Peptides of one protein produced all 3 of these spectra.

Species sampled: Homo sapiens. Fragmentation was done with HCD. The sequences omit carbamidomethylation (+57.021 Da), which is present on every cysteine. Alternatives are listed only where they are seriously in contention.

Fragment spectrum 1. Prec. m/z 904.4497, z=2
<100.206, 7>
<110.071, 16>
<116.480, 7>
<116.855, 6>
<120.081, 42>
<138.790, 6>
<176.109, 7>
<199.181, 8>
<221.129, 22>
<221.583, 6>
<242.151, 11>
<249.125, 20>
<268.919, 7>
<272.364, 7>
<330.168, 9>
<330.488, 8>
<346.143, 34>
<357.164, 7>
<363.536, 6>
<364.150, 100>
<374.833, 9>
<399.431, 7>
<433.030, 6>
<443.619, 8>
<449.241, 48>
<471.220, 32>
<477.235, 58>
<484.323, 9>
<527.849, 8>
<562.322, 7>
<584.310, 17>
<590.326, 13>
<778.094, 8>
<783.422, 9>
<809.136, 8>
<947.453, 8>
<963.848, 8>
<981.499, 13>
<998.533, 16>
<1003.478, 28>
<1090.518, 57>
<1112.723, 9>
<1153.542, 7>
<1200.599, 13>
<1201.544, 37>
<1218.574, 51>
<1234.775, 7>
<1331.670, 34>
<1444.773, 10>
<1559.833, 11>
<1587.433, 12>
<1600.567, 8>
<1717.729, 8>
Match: FTDLIQSGSFQLHLDS
Certainty: 99%
Peak identities:
<100.206, 7> [?]
<110.071, 16> [immonium H]
<116.480, 7> [?]
<116.855, 6> [?]
<120.081, 42> [immonium F]
<138.790, 6> [?]
<176.109, 7> [?]
<199.181, 8> [?]
<221.129, 22> [a2]
<221.583, 6> [?]
<242.151, 11> [internal IQ]
<249.125, 20> [b2]
<268.919, 7> [?]
<272.364, 7> [?]
<330.168, 9> [internal TDL]
<330.488, 8> [?]
<346.143, 34> [b3-H2O]
<357.164, 7> [?]
<363.536, 6> [?]
<364.150, 100> [b3]
<374.833, 9> [?]
<399.431, 7> [?]
<433.030, 6> [?]
<443.619, 8> [?]
<449.241, 48> [a4]
<471.220, 32> [y4]
<477.235, 58> [b4]
<484.323, 9> [?]
<527.849, 8> [?]
<562.322, 7> [a5]
<584.310, 17> [y5]
<590.326, 13> [b5]
<778.094, 8> [?]
<783.422, 9> [?]
<809.136, 8> [?]
<947.453, 8> [?]
<963.848, 8> [?]
<981.499, 13> [?]
<998.533, 16> [?]
<1003.478, 28> [y9]
<1090.518, 57> [y10]
<1112.723, 9> [?]
<1153.542, 7> [?]
<1200.599, 13> [?]
<1201.544, 37> [y11-NH3]
<1218.574, 51> [y11]
<1234.775, 7> [?]
<1331.670, 34> [y12]
<1444.773, 10> [?]
<1559.833, 11> [?]
<1587.433, 12> [?]
<1600.567, 8> [?]
<1717.729, 8> [?]

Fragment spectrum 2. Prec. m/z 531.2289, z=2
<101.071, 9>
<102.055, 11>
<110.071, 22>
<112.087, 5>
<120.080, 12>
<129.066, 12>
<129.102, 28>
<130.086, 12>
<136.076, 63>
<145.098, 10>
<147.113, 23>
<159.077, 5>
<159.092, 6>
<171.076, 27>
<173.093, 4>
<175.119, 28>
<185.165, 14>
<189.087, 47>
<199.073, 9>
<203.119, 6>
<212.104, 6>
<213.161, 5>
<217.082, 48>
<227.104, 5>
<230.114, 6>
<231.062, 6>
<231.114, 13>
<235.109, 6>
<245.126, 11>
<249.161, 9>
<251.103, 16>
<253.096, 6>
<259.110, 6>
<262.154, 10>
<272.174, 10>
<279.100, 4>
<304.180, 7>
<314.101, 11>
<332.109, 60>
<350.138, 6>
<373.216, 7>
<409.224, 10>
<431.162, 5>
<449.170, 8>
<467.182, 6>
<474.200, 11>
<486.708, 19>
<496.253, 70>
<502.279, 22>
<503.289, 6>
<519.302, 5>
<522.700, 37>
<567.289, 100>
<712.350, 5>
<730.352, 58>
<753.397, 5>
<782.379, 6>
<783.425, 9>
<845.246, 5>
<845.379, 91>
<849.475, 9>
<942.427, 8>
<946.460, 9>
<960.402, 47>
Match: TDDYASFSR
Certainty: 99%
Peak identities:
<101.071, 9> [?]
<102.055, 11> [?]
<110.071, 22> [?]
<112.087, 5> [immonium R-NH3]
<120.080, 12> [immonium F]
<129.066, 12> [?]
<129.102, 28> [?]
<130.086, 12> [?]
<136.076, 63> [immonium Y]
<145.098, 10> [?]
<147.113, 23> [?]
<159.077, 5> [internal AS]
<159.092, 6> [?]
<171.076, 27> [?]
<173.093, 4> [?]
<175.119, 28> [y1]
<185.165, 14> [?]
<189.087, 47> [a2]
<199.073, 9> [b2-H2O]
<203.119, 6> [?]
<212.104, 6> [?]
<213.161, 5> [?]
<217.082, 48> [b2]
<227.104, 5> [?]
<230.114, 6> [?]
<231.062, 6> [internal DD]
<231.114, 13> [?]
<235.109, 6> [internal YA]
<245.126, 11> [y2-NH3]
<249.161, 9> [?]
<251.103, 16> [internal DY-CO]
<253.096, 6> [?]
<259.110, 6> [?]
<262.154, 10> [y2]
<272.174, 10> [?]
<279.100, 4> [internal DY]
<304.180, 7> [?]
<314.101, 11> [b3-H2O]
<332.109, 60> [b3]
<350.138, 6> [?]
<373.216, 7> [?]
<409.224, 10> [y3]
<431.162, 5> [?]
<449.170, 8> [?]
<467.182, 6> [?]
<474.200, 11> [?]
<486.708, 19> [?]
<496.253, 70> [y4]
<502.279, 22> [?]
<503.289, 6> [?]
<519.302, 5> [?]
<522.700, 37> [?]
<567.289, 100> [y5]
<712.350, 5> [?]
<730.352, 58> [y6]
<753.397, 5> [?]
<782.379, 6> [?]
<783.425, 9> [?]
<845.246, 5> [?]
<845.379, 91> [y7]
<849.475, 9> [?]
<942.427, 8> [?]
<946.460, 9> [?]
<960.402, 47> [y8]

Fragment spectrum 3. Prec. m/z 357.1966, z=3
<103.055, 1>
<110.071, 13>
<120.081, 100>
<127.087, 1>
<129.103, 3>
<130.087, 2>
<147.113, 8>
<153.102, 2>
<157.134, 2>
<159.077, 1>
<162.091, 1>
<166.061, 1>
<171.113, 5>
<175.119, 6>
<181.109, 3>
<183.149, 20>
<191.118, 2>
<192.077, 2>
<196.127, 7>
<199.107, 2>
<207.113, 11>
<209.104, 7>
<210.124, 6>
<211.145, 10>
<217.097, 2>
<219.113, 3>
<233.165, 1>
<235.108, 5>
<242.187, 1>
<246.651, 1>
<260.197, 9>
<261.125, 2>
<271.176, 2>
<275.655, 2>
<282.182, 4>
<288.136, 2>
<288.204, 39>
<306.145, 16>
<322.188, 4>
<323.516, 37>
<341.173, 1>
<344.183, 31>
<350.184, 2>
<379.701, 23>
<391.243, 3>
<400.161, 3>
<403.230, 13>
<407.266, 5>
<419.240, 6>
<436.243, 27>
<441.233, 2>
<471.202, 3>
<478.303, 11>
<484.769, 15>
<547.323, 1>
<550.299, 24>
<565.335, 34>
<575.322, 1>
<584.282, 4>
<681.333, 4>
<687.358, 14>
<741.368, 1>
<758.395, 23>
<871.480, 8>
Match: TPLAHFDLR
Certainty: 99%
Peak identities:
<103.055, 1> [?]
<110.071, 13> [immonium H]
<120.081, 100> [immonium F]
<127.087, 1> [?]
<129.103, 3> [?]
<130.087, 2> [?]
<147.113, 8> [?]
<153.102, 2> [?]
<157.134, 2> [?]
<159.077, 1> [?]
<162.091, 1> [?]
<166.061, 1> [?]
<171.113, 5> [a2]
<175.119, 6> [y1]
<181.109, 3> [internal AH-CO]
<183.149, 20> [internal PL-CO]
<191.118, 2> [?]
<192.077, 2> [?]
<196.127, 7> [?]
<199.107, 2> [b2]
<207.113, 11> [?]
<209.104, 7> [internal AH]
<210.124, 6> [?]
<211.145, 10> [internal PL]
<217.097, 2> [?]
<219.113, 3> [?]
<233.165, 1> [?]
<235.108, 5> [?]
<242.187, 1> [?]
<246.651, 1> [?]
<260.197, 9> [?]
<261.125, 2> [?]
<271.176, 2> [y2-NH3]
<275.655, 2> [y4++]
<282.182, 4> [internal PLA]
<288.136, 2> [?]
<288.204, 39> [y2]
<306.145, 16> [?]
<322.188, 4> [internal LAH]
<323.516, 37> [y8+++]
<341.173, 1> [?]
<344.183, 31> [y5++]
<350.184, 2> [?]
<379.701, 23> [y6++]
<391.243, 3> [?]
<400.161, 3> [internal HFD]
<403.230, 13> [y3]
<407.266, 5> [?]
<419.240, 6> [internal PLAH]
<436.243, 27> [y7++]
<441.233, 2> [?]
<471.202, 3> [internal AHFD]
<478.303, 11> [?]
<484.769, 15> [y8++]
<547.323, 1> [?]
<550.299, 24> [y4]
<565.335, 34> [?]
<575.322, 1> [?]
<584.282, 4> [?]
<681.333, 4> [internal PLAHFD]
<687.358, 14> [y5]
<741.368, 1> [y6-NH3]
<758.395, 23> [y6]
<871.480, 8> [y7]

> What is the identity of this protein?
Thyroglobulin (TG, P01266).